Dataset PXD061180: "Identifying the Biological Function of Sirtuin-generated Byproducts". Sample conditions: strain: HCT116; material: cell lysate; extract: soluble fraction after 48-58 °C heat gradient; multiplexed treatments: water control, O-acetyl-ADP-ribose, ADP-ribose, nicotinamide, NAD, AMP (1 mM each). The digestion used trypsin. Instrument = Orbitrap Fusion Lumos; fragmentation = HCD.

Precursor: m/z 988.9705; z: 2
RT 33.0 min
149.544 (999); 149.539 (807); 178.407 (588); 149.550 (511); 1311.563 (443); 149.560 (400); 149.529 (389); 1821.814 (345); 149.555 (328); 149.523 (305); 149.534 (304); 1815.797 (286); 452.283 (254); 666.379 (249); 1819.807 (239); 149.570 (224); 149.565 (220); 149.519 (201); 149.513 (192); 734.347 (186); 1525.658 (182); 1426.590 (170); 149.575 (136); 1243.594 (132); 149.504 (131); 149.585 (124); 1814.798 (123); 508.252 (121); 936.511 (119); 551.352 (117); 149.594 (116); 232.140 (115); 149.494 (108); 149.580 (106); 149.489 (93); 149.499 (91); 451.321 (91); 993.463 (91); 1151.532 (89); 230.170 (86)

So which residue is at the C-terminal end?
Arginine [R].

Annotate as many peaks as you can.
232.140	y2 +GR
508.252	y4 +FE
734.347	y6 +PE
993.463	y9 +SAT
1151.532	y11 +SA
1311.563	y12 +C[Carbamidomethyl]
1426.590	y13 +D
1525.658	y14 +V
452.283	b1 +[TMTpro]-F
551.352	b2 +V
666.379	b3 +D
1243.594	b9

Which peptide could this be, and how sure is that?
[TMTpro]-FVDC[Carbamidomethyl]SASATPEFEGR [99%]